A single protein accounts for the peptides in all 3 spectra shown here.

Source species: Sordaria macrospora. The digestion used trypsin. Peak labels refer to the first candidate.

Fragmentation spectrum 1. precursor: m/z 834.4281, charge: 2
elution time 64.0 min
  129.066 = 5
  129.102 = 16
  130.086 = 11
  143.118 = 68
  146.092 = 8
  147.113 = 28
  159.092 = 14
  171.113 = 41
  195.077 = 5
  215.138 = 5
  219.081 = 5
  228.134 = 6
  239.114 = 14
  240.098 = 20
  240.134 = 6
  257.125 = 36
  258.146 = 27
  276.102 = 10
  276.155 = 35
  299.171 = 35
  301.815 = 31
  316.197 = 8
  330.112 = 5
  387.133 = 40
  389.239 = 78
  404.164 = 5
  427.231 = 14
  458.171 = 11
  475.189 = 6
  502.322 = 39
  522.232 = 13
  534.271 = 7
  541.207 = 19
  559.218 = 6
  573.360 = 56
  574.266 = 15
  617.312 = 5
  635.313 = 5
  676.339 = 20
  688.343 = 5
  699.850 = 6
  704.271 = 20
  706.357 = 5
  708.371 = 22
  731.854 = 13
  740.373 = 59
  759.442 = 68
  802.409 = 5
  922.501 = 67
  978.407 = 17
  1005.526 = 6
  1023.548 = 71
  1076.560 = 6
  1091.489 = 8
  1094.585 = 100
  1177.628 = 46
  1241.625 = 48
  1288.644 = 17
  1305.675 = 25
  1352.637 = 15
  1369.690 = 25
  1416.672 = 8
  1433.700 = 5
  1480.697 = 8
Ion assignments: 147.113: y1 | 276.155: y2 | 389.239: y3 | 502.322: y4 | 573.360: y5 | 759.442: y6 | 922.501: y7 | 1023.548: y8 | 1094.585: y9 | 1241.625: y10 | 1369.690: y11 | 171.113: b2 | 299.171: b3 | 427.231: b4 | 574.266: b5 | 129.102: y1-H2O | 130.086: y1-NH3 | 258.146: y2-H2O | 1177.628: y10-CH4SO | 1305.675: y11-CH4SO | 676.339: y11-H2O²⁺ | 740.373: y12-H2O²⁺ | 143.118: a2 | 219.081: internal-M[Oxidation]A | 228.134: internal-VQ | 257.125: internal-QQ | 276.102: internal-QM[Oxidation] | 522.232: internal-ATYW | 534.271: internal-YWAI | 159.092: imm(W)
Likeliest peptide: AVQQM[Oxidation]ATYWAILEK - confident

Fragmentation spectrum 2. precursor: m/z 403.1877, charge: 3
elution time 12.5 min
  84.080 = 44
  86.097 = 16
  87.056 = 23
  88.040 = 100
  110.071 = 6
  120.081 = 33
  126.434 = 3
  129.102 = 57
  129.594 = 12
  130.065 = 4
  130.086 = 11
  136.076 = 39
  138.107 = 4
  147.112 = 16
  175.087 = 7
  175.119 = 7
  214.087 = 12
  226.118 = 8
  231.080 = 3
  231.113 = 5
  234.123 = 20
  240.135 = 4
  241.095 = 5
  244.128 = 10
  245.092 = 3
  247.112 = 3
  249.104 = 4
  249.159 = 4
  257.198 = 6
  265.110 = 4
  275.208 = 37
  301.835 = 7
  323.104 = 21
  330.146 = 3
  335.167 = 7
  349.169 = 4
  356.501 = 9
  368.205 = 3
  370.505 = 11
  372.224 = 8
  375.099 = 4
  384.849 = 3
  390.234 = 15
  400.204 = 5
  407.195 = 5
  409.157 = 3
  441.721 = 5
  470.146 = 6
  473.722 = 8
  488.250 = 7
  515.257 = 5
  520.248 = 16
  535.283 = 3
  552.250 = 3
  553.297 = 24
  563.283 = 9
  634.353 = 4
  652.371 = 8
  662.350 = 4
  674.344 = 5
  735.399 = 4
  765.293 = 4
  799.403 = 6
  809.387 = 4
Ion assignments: 147.112: y1 | 275.208: y2 | 138.107: y2²⁺ | 390.234: y3 | 553.297: y4 | 652.371: y5 | 799.403: y6 | 400.204: y6²⁺ | 473.722: y7²⁺ | 409.157: b3 | 129.102: y1-H2O | 130.086: y1-NH3 | 257.198: y2-H2O | 129.594: y2-NH3²⁺ | 372.224: y3-H2O | 535.283: y4-H2O | 634.353: y5-H2O | 735.399: y6-CH4SO | 368.205: y6-CH4SO²⁺ | 441.721: y7-CH4SO²⁺ | 245.092: b2-NH3 | 87.056: a1 | 234.123: a2 | 84.080: imm(K-NH3) | 88.040: imm(D) | 120.081: imm(F) | 136.076: imm(Y)
Likeliest peptide: NFM[Oxidation]M[Oxidation]VYDKK - confident

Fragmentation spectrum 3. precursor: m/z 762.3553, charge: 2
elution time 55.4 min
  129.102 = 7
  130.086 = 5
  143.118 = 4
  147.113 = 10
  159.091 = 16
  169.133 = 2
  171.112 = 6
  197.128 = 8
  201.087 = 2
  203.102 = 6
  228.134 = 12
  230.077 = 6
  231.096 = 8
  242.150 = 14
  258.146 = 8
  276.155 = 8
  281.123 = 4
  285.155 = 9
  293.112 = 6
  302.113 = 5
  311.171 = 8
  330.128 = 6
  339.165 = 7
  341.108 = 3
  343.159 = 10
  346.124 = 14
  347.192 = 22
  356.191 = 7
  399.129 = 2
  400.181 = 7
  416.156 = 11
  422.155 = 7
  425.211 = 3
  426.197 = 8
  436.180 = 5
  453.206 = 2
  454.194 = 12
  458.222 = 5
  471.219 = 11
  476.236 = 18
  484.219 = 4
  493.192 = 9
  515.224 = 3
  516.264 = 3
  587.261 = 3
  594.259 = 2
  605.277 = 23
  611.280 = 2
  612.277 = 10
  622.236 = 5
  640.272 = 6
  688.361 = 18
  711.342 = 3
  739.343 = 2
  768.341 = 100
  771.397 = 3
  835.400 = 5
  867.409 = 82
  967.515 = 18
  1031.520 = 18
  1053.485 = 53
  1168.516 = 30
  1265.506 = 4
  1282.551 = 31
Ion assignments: 147.113: y1 | 276.155: y2 | 347.192: y3 | 476.236: y4 | 605.277: y5 | 768.341: y6 | 867.409: y7 | 1053.485: y8 | 1168.516: y9 | 1282.551: y10 | 242.150: b3 | 356.191: b4 | 471.219: b5 | 129.102: y1-H2O | 130.086: y1-NH3 | 258.146: y2-H2O | 458.222: y4-H2O | 587.261: y5-H2O | 339.165: b4-NH3 | 453.206: b5-H2O | 454.194: b5-NH3 | 640.272: b6-NH3 | 739.343: b7-NH3 | 143.118: internal-GL-CO | 171.112: internal-GL | 201.087: internal-EA | 228.134: internal-LN | 230.077: internal-ND | 285.155: internal-GLN | 293.112: internal-YE | 302.113: internal-DW | 330.128: internal-EEA | 343.159: internal-LND | 400.181: internal-GLND | 416.156: internal-NDW | 422.155: internal-YEE | 515.224: internal-NDWV | 159.091: imm(W)
Likeliest peptide: AGLNDWVYEEAEK - confident
Another precursor seems to contribute: TEDFPVM[Oxidation]PVETSR, 2+, precursor 762.36. Ions: 231.096: b2 | 346.124: b3 | 493.192: b4 | 688.361: y6 | 835.400: y7 | 1031.520: y9

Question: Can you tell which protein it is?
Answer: Protein PBDC1 homolog (SMACR_08614, A0A8S8ZHK7).

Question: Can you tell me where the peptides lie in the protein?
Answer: AVQQMATYWAILEK (30-43), NFMMVYDKK (91-99), AGLNDWVYEEAEK (140-152).

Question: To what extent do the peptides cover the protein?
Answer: They cover 22% of the protein, 36 of its 162 residues.